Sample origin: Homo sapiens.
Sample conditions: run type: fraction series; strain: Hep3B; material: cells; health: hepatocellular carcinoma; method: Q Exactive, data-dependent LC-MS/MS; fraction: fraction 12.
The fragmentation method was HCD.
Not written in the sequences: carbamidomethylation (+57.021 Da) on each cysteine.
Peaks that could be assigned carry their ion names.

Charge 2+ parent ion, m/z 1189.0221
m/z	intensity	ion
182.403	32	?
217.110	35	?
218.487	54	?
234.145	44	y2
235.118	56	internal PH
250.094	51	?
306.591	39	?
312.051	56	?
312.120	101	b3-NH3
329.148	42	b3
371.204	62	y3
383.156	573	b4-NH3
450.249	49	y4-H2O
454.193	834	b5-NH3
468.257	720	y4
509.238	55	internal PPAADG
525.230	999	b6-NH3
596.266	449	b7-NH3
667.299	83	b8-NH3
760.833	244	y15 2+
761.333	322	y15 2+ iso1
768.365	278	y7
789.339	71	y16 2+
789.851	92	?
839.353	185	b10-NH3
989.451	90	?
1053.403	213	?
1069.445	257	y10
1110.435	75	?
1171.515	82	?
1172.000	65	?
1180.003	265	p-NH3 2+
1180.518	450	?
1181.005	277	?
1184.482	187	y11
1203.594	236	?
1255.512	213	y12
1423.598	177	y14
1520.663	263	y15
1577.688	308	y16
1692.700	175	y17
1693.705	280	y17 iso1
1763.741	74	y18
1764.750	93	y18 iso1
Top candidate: QEAAAAAADGPPAADGEDGQDPHSK isolated at M+1 [high, 90%]
Theoretical neutral mass: 2375.0262 Da
Explained intensity: 80%
Residues the ladder does not order: Q1-A3, P12-A13, G16-D18, G19-D21, S24-K25